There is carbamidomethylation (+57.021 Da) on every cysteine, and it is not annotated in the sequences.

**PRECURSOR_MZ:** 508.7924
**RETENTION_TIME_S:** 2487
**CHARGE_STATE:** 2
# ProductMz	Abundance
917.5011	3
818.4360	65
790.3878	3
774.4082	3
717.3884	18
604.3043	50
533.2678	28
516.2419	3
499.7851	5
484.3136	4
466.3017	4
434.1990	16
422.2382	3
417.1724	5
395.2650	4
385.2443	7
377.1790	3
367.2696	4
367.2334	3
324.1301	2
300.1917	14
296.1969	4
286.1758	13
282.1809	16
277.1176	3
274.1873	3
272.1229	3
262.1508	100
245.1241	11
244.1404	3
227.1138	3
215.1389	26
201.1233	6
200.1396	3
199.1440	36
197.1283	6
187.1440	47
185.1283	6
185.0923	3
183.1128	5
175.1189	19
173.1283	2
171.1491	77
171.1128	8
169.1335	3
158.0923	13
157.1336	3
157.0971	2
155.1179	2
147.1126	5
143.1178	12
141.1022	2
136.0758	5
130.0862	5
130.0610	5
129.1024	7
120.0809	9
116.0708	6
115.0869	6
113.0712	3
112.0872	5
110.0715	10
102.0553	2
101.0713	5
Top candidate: VVTLAVGDSR, secure, 99%
Monoisotopic mass: 1015.5662 Da | Matched intensity: 86% | Bond coverage: 9 of 9 | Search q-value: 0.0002 | Order not shown by the fragments: none
Interpreted peaks:
175.1189,y1+
262.1508,y2+
377.1790,y3+
434.1990,y4+
533.2678,y5+
604.3043,y6+
717.3884,y7+
818.4360,y8+
917.5011,y9+
199.1440,b2+
300.1917,b3+
484.3136,b5+
158.0923,y1-NH3+
244.1404,y2-H2O+
245.1241,y2-NH3+
417.1724,y4-NH3+
516.2419,y5-NH3+
282.1809,b3-H2O+
395.2650,b4-H2O+
466.3017,b5-H2O+
171.1491,a2+
499.7851,precursor-H2O++
129.1024,internal VG-CO
143.1178,internal AV-CO
157.0971,internal VG
157.1336,internal LA-CO
171.1128,internal AV
173.1283,internal VT-CO
183.1128,internal VT-H2O
185.1283,internal LA
187.1440,internal TL-CO
197.1283,internal TL-H2O
201.1233,internal VT
215.1389,internal TL
272.1229,internal VGD
286.1758,internal TLA
385.2443,internal VTLA
112.0872,imm R-NH3

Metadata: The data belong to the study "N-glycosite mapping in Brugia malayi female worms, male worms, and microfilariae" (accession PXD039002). Source organism: Brugia malayi. Conditions of this sample: material: microfilariae; time: microfilariae; treatment: PNGase F deglycosylation in 18O water; extract: total tryptic peptides (no enrichment). Proteins were proteolysed with trypsin. Tandem mass spectra were obtained on Q Exactive by means of HCD fragmentation.